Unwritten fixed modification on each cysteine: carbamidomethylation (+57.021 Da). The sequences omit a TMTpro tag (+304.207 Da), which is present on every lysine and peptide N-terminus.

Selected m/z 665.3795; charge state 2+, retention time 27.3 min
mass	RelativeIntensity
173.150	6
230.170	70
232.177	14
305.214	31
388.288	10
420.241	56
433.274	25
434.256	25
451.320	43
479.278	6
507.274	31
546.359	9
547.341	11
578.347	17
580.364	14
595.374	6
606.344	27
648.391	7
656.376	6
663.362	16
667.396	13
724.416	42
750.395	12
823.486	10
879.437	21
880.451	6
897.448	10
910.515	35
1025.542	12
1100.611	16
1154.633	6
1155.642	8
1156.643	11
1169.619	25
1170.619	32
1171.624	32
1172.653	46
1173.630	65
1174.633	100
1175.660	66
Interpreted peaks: 451.320 (y(1)+ +K) | 580.364 (y(2)+ +E) | 667.396 (y(3)+ +S) | 724.416 (y(4)+ +G) | 823.486 (y(5)+ +V) | 910.515 (y(6)+ +S) | 420.241 (b(1)+ +D) | 507.274 (b(2)+ +S) | 606.344 (b(3)+ +V) | 663.362 (b(4)+ +G) | 750.395 (b(5)+ +S) | 879.437 (b(6)+ +E) | 479.278 (a(2)+) | 578.347 (a(3)+) | 656.376 (precursor-H2O++) | 305.214 (intact tag)
What it could be:
#1 DSVGSEK (confident)
Mods: only the fixed ones
Molecular formula: C44[13C]14H98N10[15N]4O20
Theoretical neutral mass: 1328.7433 Da
Mass error: +0.9 ppm
Intensity explained: 38%
Bonds covered: 6 of 6
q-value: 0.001
Measured neutral mass: 1328.744 Da
Residues whose order the peaks leave open: none

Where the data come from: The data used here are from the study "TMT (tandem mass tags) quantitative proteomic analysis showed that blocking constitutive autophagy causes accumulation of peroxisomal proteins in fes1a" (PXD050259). Sample organism: Arabidopsis thaliana. Sample details: material: seedlings; medium: MS solid medium. The proteins were cleaved with trypsin. These are HCD spectra acquired on Q Exactive HF.